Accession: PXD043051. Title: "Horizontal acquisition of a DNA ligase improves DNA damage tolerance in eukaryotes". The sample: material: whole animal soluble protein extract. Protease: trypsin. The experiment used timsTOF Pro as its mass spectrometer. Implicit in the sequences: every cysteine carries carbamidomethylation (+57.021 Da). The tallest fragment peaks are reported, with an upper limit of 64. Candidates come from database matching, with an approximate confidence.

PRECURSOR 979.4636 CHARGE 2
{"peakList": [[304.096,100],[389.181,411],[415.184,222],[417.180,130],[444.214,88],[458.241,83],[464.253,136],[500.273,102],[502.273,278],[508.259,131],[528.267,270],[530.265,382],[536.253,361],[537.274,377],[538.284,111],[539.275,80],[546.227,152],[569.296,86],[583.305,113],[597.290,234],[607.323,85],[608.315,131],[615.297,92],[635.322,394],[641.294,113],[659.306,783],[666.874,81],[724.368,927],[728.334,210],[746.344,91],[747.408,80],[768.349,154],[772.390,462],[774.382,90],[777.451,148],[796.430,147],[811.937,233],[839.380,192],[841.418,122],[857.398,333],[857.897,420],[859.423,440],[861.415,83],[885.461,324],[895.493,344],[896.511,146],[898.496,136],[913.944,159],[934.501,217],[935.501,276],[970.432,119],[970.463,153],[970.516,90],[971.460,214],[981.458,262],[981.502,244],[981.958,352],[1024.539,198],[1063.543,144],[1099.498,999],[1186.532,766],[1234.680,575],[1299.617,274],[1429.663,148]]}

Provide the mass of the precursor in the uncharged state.
Neutral mass: 1956.913 Da; formula: (m/z − 1.00728) × 2.

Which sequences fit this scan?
{"MIN(deam)GIELSPYACANFTR": "95%"}

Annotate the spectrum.
537.27 -> y4; 608.32 -> y5; 768.35 -> y6; 839.38 -> y7; 1099.50 -> y9; 1186.53 -> y10; 1299.62 -> y11; 857.40 -> y15++; 913.94 -> y16++; 417.18 -> b4; 530.27 -> b5; 659.31 -> b6; 772.39 -> b7; 859.42 -> b8; 641.29 -> b6-H2O; 841.42 -> b8-H2O; 970.46 -> prec-H2O++; 415.18 -> int(N(deam)GIE); 857.90 -> y15++ M+1

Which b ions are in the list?
b4, b5, b6, b7 and b8.

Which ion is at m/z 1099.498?
m/z 1099.498, ion y9, the last 9 residues (PYACANFTR), charge 1+.

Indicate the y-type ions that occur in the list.
y4, y5, y6, y7, y9, y10, y11, y15 and y16.

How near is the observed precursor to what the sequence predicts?
The error is +2.7 ppm, given a calculated m/z of 979.4610.